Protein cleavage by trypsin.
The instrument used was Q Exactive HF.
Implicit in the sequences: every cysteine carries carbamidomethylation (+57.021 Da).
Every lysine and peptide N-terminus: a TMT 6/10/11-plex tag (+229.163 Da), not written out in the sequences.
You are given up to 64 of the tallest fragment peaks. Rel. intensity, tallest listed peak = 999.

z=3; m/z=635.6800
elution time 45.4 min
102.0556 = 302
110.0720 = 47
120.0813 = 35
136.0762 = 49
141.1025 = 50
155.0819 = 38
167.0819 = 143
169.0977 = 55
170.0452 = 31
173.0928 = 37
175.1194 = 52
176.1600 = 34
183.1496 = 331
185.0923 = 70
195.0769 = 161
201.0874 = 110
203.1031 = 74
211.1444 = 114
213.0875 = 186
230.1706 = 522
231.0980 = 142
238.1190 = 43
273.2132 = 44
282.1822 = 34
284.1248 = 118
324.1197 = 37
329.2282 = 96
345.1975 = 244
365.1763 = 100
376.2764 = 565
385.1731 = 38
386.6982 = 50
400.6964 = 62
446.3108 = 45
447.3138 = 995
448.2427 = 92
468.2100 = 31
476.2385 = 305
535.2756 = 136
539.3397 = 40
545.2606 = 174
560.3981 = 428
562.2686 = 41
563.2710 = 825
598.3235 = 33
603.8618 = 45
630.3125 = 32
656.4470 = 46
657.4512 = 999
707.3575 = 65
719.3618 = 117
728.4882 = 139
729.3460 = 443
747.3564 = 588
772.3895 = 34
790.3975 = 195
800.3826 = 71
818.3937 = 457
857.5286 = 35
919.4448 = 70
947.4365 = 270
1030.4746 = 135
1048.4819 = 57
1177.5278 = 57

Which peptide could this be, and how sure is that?
DMSPSAETEAPLAK (strong)

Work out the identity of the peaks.
mz,ion
657.4512,y4
447.3138,y2
563.2710,b3
747.3564,b5
376.2764,y1
230.1706,whole tag
818.3937,b6
729.3460,b5-H2O
560.3981,y3
183.1496,int. PL-CO
476.2385,b2
102.0556,immonium E
947.4365,b7
345.1975,b1
790.3975,a6
213.0875,int. ET-H2O
545.2606,b3-H2O
167.0819,int. SP-H2O
231.0980,int. ET
728.4882,y5
535.2756,a3
1030.4746,b8-H2O
719.3618,a5
211.1444,int. PL
201.0874,int. AE
329.2282,y4++
448.2427,a2
203.1031,int. ET-CO
800.3826,b6-H2O
185.0923,int. SP
919.4448,a7
1177.5278,b9
1048.4819,b8
169.0977,int. AP
141.1025,int. AP-CO
385.1731,int. PSAE
173.0928,int. AE-CO
857.5286,y6
282.1822,int. APL

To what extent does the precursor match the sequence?
Calc. m/z 635.6728, error +11.3 ppm.

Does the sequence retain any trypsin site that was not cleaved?
No.

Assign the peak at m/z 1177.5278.
Ion b9 is the peak at m/z 1177.5278: the first 9 residues (DMSPSAETE), charge 1+.

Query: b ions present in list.
b1, b2, b3, b5, b6, b7, b8 and b9.